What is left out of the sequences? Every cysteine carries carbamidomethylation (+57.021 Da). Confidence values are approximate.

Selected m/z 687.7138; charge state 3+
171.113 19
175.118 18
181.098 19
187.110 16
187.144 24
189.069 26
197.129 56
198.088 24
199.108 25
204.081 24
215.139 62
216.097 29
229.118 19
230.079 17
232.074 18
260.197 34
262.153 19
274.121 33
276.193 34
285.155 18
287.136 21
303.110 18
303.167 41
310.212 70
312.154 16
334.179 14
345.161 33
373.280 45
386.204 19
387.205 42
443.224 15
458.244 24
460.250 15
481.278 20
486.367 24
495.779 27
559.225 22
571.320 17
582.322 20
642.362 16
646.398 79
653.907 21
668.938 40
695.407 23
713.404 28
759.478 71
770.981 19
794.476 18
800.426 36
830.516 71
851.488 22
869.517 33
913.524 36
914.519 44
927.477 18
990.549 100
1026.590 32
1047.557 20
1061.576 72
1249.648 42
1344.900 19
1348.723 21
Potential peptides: {"ITIVGTGAVGMACAICILLK": 0.99}
Chemical formula: C90H161N23O25S3
Monoisotopic mass: 2060.1196 Da
Precursor error: -0.0 ppm
Share of listed intensity explained: 64%
Bonds covered: 12 of 19
Order taken from the database: I1-T2, I3-A8, L19-K20
What each peak is: 990.549 is y8 | 646.398 is y5 | 1061.576 is y9 | 759.478 is y6 | 830.516 is y7 | 310.212 is b3-H2O | 215.139 is b2 | 197.129 is b2-H2O | 373.280 is y3 | 1249.648 is y11 | 387.205 is internal-ICI | 260.197 is y2 | 869.517 is b10 | 345.161 is internal-CAI | 274.121 is internal-IC | 216.097 is internal-GTG | 495.779 is y8^2 | 189.069 is internal-GM | 458.244 is internal-AICI | 204.081 is internal-AC-CO | 198.088 is internal-GTG-H2O | 187.144 is y3^2 | 486.367 is y4 | 695.407 is b8-H2O | 851.488 is b10-H2O | 1348.723 is y12 | 287.136 is internal-GTGA | 171.113 is internal-AV | 285.155 is internal-GAVG | 794.476 is b9-H2O | 303.110 is internal-ACA | 232.074 is internal-AC

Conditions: Species: Mustela nigripes. Sample conditions: material: semen (pooled by diet group); method: C18 nanoLC 60 min, Orbitrap Exploris 480, data-dependent acquisition. The proteins underwent trypsin digestion.